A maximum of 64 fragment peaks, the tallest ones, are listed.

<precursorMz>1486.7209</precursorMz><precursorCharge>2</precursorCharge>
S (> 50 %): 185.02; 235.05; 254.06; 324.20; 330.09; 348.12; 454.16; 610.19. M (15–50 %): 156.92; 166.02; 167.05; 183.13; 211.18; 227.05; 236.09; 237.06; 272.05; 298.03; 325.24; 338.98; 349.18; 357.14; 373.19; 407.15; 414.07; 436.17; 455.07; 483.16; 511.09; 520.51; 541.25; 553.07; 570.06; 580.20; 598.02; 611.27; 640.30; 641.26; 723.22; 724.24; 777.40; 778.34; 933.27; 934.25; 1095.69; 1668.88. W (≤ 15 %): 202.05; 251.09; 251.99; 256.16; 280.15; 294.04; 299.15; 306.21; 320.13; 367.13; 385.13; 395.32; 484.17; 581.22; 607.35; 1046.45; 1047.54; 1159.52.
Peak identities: b2-H2O 156.92, y2 227.05, b3-H2O 254.06, b3 272.05, y3-H2O 306.21, y3 324.20, a4 357.14, b4-H2O 367.13, b4 385.13, a6 541.25, y7 640.30, y7 13C 641.26, y8 777.40, y8 13C 778.34, y10 933.27, y11 1046.45, y12 1159.52
Ranking:
* SSPLPSYYSPATTTTTASLIGVHGSGDPHA: very likely
Mods: none | Precursor error: +2.5 ppm | Intensity explained: 30% | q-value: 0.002 | Observed mass: 2971.427 Da

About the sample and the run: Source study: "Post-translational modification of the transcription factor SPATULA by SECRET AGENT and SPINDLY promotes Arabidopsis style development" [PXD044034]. Organism: Arabidopsis thaliana. The study asks how the O-glycosyltransferases SECRET AGENT (O-GlcNAc) and SPINDLY (O-fucose) modify the transcription factor SPATULA during Arabidopsis style development. SPT–sYFP was immunoprecipitated from young inflorescences of a complementation line and of sec-5 and spy-3 mutant backgrounds, gel-separated, and the SPT band analysed for glycosylated N-terminal peptides; in vitro glycosylation assays were also analysed. The sample: material: inflorescence. Enzyme: trypsin. Precursors were fragmented using HCD; instrument: Orbitrap Fusion. Fragment tolerance: 0.5 m/z.